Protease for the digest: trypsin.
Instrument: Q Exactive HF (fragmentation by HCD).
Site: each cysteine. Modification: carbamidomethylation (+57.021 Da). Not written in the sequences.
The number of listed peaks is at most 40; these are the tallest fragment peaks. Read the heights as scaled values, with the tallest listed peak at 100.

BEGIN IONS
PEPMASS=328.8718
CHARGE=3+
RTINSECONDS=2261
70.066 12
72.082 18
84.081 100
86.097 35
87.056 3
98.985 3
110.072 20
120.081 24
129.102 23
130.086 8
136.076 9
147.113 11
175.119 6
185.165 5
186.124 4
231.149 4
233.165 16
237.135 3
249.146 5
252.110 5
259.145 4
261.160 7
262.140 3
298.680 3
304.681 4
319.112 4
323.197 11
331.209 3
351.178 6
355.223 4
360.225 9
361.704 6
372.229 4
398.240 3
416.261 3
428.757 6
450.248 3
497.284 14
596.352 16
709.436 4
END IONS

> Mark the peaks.
72.082	imm(V)
84.081	imm(K-NH3)
86.097	imm(L/I)
87.056	imm(N)
110.072	imm(H)
120.081	imm(F)
129.102	y1-H2O
130.086	y1-NH3
147.113	y1
186.124	b3-H2O(2+)
233.165	internal-FL-CO
237.135	internal-VH
249.146	y4(2+)
252.110	internal-HN
259.145	b2-NH3
261.160	internal-FL
298.680	y5(2+)
304.681	b5-NH3(2+)
323.197	p-NH3(3+)
351.178	internal-VHN
355.223	y6(2+)
360.225	y3
361.704	b6-NH3(2+)
372.229	b3-NH3
428.757	y7(2+)
450.248	internal-VHNV
497.284	y4
596.352	y5
709.436	y6

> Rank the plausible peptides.
KFLVHNVK
ID confidence: 99%

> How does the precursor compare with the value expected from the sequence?
The mass error is +2.0 ppm, as the calculated m/z is 328.8712.

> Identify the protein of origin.
Large ribosomal subunit protein eL32 (RPL32, P62910), residues 76 to 83.